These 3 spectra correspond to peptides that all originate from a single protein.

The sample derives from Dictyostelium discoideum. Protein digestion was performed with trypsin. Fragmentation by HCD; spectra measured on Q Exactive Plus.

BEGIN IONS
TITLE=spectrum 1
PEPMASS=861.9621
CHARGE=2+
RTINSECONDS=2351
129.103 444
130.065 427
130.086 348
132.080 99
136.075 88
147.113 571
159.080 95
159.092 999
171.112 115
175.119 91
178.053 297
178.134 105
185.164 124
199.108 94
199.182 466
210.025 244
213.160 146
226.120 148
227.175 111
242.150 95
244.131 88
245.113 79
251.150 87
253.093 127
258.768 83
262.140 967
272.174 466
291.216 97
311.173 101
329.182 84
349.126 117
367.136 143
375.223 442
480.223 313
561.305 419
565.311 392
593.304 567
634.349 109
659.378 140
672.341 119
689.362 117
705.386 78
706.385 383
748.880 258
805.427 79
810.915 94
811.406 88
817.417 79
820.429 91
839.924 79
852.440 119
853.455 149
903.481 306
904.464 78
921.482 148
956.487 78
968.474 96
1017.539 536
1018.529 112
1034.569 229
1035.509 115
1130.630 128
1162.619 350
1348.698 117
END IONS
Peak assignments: {"147.113": "y_1+", "262.140": "y_2+", "375.223": "y_3+", "561.305": "y_4+", "689.362": "y_5+", "903.481": "y_7+", "1017.539": "y_8+", "1130.630": "y_9+", "634.349": "y_10++", "748.880": "y_12++", "805.427": "y_13++", "227.175": "b_2+", "593.304": "b_5+", "706.385": "b_6+", "820.429": "b_7+", "921.482": "b_8+", "1034.569": "b_9+", "1162.619": "b_10+", "1348.698": "b_11+", "129.103": "y_1-H2O+", "130.086": "y_1-NH3+", "244.131": "y_2-H2O+", "245.113": "y_2-NH3+", "672.341": "y_5-NH3+", "904.464": "b_8-NH3+", "199.182": "a_2+", "565.311": "a_5+", "853.455": "p-NH3++", "242.150": "internal LQ", "251.150": "internal HL", "253.093": "internal DH", "311.173": "internal LNT-H2O", "329.182": "internal LNT", "367.136": "internal NDH", "480.223": "internal LNDH", "159.092": "W immonium"}
Suggested sequence: ILNDHLNTLQWIDK
Chance of being right: 99%
Other possibilities: none in contention

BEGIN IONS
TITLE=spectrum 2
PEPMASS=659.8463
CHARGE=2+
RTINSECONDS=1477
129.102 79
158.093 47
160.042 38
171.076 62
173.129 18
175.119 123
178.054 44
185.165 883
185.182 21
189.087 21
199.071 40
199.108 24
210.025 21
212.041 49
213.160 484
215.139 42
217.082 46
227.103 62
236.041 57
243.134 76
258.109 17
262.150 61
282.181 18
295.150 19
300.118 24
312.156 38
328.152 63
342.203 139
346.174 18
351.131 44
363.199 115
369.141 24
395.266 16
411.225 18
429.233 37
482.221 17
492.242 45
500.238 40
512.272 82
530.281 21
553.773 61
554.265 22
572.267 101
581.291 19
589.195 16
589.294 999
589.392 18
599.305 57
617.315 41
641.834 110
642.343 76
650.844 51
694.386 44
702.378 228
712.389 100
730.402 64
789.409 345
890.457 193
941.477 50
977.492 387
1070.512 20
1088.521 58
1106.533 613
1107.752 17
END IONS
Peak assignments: {"175.119": "y_1+", "262.150": "y_2+", "363.199": "y_3+", "492.242": "y_4+", "589.294": "y_5+", "702.378": "y_6+", "789.409": "y_7+", "890.457": "y_8+", "977.492": "y_9+", "1106.533": "y_10+", "553.773": "y_10++", "213.160": "b_2+", "342.203": "b_3+", "429.233": "b_4+", "530.281": "b_5+", "617.315": "b_6+", "730.402": "b_7+", "158.093": "y_1-NH3+", "346.174": "y_3-NH3+", "572.267": "y_5-NH3+", "1088.521": "y_10-H2O+", "411.225": "b_4-H2O+", "512.272": "b_5-H2O+", "599.305": "b_6-H2O+", "712.389": "b_7-H2O+", "185.165": "a_2+", "650.844": "p-H2O++", "171.076": "internal ST-H2O", "189.087": "internal ST", "199.071": "internal ES-H2O", "199.108": "internal PE-CO", "215.139": "internal IE-CO", "217.082": "internal ES", "227.103": "internal PE", "243.134": "internal IE", "328.152": "internal PET"}
Suggested sequence: VIESTSLPETSR
Chance of being right: 99%
Other possibilities: none in contention

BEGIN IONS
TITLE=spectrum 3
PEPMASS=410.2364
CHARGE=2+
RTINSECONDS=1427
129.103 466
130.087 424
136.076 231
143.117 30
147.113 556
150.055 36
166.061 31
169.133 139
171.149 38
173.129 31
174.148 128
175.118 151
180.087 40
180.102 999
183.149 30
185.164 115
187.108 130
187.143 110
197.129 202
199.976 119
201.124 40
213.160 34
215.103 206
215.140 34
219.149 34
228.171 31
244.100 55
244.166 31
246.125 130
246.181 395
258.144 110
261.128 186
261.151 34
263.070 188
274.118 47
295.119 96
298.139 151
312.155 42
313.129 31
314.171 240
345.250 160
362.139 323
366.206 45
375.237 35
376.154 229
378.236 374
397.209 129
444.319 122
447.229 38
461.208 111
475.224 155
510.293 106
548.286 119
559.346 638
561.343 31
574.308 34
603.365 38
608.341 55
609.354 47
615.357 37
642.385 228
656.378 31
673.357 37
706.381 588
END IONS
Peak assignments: {"147.113": "y_1+", "246.181": "y_2+", "345.250": "y_3+", "444.319": "y_4+", "559.346": "y_5+", "706.381": "y_6+", "261.128": "b_2+", "376.154": "b_3+", "475.224": "b_4+", "673.357": "b_6+", "129.103": "y_1-H2O+", "130.087": "y_1-NH3+", "228.171": "y_2-H2O+", "642.385": "y_6-CH4SO+", "197.129": "b_2-CH4SO+", "312.155": "b_3-CH4SO+", "510.293": "b_5-CH4SO+", "447.229": "a_4+", "378.236": "p-CH4SO++", "314.171": "internal DVV", "362.139": "internal M(ox)DV", "461.208": "internal M(ox)DVV"}
Suggested sequence: LM(ox)DVVVK
Chance of being right: 99%
Other possibilities: none in contention

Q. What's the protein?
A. Nuclear pore protein (nup62, Q86IX4).

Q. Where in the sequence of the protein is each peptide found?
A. LMDVVVK (571-577), ILNDHLNTLQWIDK (673-686), VIESTSLPETSR (697-708).

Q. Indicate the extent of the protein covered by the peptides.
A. That is 33 of 709 residues, so 5%.